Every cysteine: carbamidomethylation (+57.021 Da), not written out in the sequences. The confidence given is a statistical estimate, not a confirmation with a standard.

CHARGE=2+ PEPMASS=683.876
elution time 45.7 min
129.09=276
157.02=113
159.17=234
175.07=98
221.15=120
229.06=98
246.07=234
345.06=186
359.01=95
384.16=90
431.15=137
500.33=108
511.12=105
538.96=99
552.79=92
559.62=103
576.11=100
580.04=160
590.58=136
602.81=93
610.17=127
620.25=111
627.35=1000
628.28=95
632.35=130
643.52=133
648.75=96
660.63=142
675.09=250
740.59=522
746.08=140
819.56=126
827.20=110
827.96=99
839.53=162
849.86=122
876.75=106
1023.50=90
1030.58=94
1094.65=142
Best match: IGNENVLPVGAQR, probability 90%
Molecular formula: C58H99N19O19 | Matched intensity: 40% | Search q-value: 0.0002 | Observed mass: 1365.737 Da | Order not fixed by the main ion series: I1-N5, L7-V9, G10-Q12
Assigned peaks:
m/z 157.02: y1-H2O
m/z 175.07: y1
m/z 431.15: y4
m/z 500.33: a5
m/z 511.12: b5-NH3
m/z 627.35: y6 or b6
m/z 675.09: prec-H2O^2
m/z 740.59: y7
m/z 819.56: b8-H2O
m/z 839.53: y8

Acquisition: Source species: Methylorubrum extorquens PA1. Sample details: strain: PA1; material: bacterial cells; setting: in planta (Arabidopsis thaliana phyllosphere). Proteins were digested with trypsin. Instrument used: Orbitrap Fusion. Fragmentation used: HCD. MS2 resolution: low (0.5 m/z tolerance).